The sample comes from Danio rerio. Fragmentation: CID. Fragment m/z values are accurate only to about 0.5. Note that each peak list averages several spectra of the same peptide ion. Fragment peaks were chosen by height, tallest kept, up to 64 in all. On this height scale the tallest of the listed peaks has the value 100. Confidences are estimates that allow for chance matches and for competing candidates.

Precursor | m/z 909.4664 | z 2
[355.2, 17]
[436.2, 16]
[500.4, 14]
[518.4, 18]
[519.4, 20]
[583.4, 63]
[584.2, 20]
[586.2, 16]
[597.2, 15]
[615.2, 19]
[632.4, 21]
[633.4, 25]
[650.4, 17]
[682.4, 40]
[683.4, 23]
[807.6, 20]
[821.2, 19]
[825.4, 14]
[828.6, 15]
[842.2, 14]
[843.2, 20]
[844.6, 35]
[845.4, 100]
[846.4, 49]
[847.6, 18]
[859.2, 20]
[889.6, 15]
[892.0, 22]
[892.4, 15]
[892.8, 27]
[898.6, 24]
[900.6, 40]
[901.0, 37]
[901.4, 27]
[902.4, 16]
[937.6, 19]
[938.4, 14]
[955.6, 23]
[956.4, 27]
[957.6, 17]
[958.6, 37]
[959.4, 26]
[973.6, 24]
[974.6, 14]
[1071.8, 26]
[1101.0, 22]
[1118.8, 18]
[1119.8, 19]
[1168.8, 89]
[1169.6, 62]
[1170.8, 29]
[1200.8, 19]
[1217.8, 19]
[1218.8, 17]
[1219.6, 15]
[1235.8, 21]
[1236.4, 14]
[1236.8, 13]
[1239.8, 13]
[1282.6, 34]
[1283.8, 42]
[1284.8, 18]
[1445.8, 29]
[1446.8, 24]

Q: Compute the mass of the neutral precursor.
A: The expression (m/z − 1.00728) × 2 evaluates to 1816.918 Da.

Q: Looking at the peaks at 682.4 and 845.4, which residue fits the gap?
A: The gap is 163.0, which matches tyrosine (Y), residue mass 163.1.

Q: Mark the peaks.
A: y3 +M[+15.9949]NR = 436.2 | y4 +F = 583.4 | y5 +V = 682.4 | y6 +Y = 845.4 | y7 +I = 958.6 | y8 +I = 1071.8 | y9 +P = 1168.8 | y10 +N = 1282.6 | y11 +Y = 1445.8 | b6 = 650.4 | b9 +PII = 973.6 | b11 +YV = 1235.8 | b4-H2O = 355.2 | b5-H2O = 518.4 | b6-H2O = 632.4 | b6-NH3 = 633.4 | b9-H2O = 955.6 | b10-H2O = 1118.8 | b11-H2O = 1217.8 | parent-H2O^2+ = 900.6 | y5 13C = 683.4 | y6 13C = 846.4 | y7 13C = 959.4 | b9 13C = 974.6 | b11-H2O 13C = 1218.8 | y11 13C = 1446.8

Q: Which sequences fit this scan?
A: SATIYNPIIYVFM[+15.9949]NR - 99%

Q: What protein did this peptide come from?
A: Red-sensitive opsin-2 (opn1lw2, Q8AYN0), residues 309 to 323.

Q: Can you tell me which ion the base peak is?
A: Identity of m/z 845.4: y6 - the last 6 residues (YVFMNR), charge 1+.